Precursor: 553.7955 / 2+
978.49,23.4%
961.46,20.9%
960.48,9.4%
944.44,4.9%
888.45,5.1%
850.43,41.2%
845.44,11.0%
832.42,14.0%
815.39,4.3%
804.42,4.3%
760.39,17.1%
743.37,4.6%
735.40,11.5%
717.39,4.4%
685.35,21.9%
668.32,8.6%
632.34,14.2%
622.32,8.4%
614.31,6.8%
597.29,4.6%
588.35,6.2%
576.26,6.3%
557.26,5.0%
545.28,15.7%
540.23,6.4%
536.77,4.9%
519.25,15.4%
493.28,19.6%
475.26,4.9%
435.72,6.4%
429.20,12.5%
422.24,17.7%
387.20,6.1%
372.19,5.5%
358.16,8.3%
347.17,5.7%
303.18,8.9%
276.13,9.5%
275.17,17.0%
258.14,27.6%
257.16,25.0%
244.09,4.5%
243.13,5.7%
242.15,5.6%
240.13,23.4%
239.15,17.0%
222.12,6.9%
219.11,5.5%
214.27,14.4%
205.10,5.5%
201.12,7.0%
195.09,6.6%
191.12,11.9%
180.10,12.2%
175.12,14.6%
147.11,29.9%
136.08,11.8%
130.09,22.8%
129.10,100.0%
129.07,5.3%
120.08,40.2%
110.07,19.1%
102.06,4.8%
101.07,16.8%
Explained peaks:
mz,ion
101.07,Imm-Q
102.06,Imm-E
120.08,Imm-F
129.10,y1-H2O
130.09,y1-NH3
147.11,y1
191.12,internal-AF-CO
219.11,internal-AF
239.15,b2-H2O
240.13,b2-NH3
243.13,internal-LE
244.09,internal-QD
257.16,b2
258.14,y2-NH3
275.17,y2
276.13,internal-FQ
347.17,internal-AFQ
358.16,internal-DLE
372.19,b3
422.24,y3
429.20,internal-DLEA
475.26,y4-H2O
493.28,y4
545.28,prec-NH3++
597.29,b5-NH3
614.31,b5
622.32,y5
668.32,b6-NH3
685.35,b6
717.39,y6-H2O
735.40,y6
804.42,a7
815.39,b7-NH3
832.42,b7
850.43,y7
960.48,b8
961.46,y8-NH3
978.49,y8
Peptide: KQDLEAFQK (99%)
Elemental formula: C49H79N13O16; Mass error: -0.3 ppm; Matched intensity: 73%; Bonds covered: 8 of 8; Observed mass: 1105.576 Da; Order not fixed by the main ion series: none

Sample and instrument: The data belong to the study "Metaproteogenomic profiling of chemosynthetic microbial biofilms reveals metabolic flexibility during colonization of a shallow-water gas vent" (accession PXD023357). Cleaved with trypsin.